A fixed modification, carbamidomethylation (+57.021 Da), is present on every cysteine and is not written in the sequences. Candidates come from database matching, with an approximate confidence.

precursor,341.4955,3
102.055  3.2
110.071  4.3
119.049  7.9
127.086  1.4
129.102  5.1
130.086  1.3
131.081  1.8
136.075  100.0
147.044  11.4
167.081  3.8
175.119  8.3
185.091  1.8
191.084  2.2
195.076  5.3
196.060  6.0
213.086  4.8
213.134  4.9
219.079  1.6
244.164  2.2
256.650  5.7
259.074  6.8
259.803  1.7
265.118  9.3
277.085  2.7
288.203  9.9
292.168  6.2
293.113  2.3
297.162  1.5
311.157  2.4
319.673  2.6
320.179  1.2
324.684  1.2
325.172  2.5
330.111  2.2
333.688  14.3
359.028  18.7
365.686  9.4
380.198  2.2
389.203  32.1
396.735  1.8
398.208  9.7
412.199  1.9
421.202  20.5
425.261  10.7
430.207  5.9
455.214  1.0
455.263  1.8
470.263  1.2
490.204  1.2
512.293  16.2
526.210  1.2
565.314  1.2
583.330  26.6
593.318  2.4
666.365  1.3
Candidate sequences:
1. YEM(ox)ASHLR (0.99)
Mods: oxidation on M3
Protein's organism: Homo sapiens
Measured neutral mass: 1021.465 Da
Order not fixed by the main ion series: none
Fragment assignments: imm. E 102.055, imm. H 110.071, imm. Y 136.075, y(1) 175.119, int(M(ox)A-CO) 191.084, y(3)++ 213.134, int(M(ox)A) 219.079, y(4)++ 256.650, int(EM(ox)-H2O) 259.074, a(2) 265.118, int(EM(ox)) 277.085, y(2) 288.203, y(5)++ 292.168, b(2) 293.113, y(6)-CH4SO++ 333.688, y(6)++ 365.686, y(7)-CH4SO++ 398.208, y(7)-H2O++ 421.202, y(3) 425.261, y(7)++ 430.207, y(4) 512.293, y(5)-H2O 565.314, y(5) 583.330, y(6)-CH4SO 666.365

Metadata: The sample comes from Homo sapiens. The fragments were produced by HCD.